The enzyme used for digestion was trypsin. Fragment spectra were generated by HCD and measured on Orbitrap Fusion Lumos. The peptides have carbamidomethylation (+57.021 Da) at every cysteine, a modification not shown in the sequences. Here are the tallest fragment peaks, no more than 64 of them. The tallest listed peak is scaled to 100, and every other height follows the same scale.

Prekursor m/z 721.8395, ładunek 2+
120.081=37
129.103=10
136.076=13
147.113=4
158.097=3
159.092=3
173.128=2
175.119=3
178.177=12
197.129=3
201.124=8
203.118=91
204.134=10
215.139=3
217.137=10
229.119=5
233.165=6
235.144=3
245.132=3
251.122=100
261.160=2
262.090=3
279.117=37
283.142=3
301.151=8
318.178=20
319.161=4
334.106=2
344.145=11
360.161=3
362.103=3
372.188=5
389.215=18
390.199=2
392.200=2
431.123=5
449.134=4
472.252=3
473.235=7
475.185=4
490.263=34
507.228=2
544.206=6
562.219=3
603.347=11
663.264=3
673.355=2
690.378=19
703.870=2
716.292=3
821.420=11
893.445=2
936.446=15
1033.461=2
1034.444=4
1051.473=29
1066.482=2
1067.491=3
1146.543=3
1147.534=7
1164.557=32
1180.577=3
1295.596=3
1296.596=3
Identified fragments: 147.113: y1, 204.134: y2, 318.178: y3, 389.215: y4, 490.263: y5, 603.347: y6, 690.378: y7, 821.420: y8, 936.446: y9, 1051.473: y10, 1164.557: y11, 1295.596: y12, 279.117: b2, 392.200: b3, 507.228: b4, 129.103: y1-H2O, 301.151: y3-NH3, 372.188: y4-NH3, 472.252: y5-H2O, 473.235: y5-NH3, 673.355: y7-NH3, 1033.461: y10-H2O, 1034.444: y10-NH3, 1146.543: y11-H2O, 1147.534: y11-NH3, 251.122: a2, 173.128: SI-CO internal, 197.129: IT-H2O internal, 201.124: SI internal, 215.139: IT internal, 217.137: ML-CO internal, 229.119: LD internal, 245.132: ML internal, 334.106: DMS internal, 344.145: LDD internal, 360.161: MLD internal, 362.103: DDM internal, 449.134: DDMS internal, 475.185: MLDD internal, 120.081: imm. F, 1296.596: y12 isotope
Matches: {"FMLDDMSITANGK": "confident, 99%"}
Mods: none
Chemical formula: C61H99N15O21S2
Theoretical neutral mass: 1441.6581 Da
Error: +4.4 ppm
Intensity explained: 74%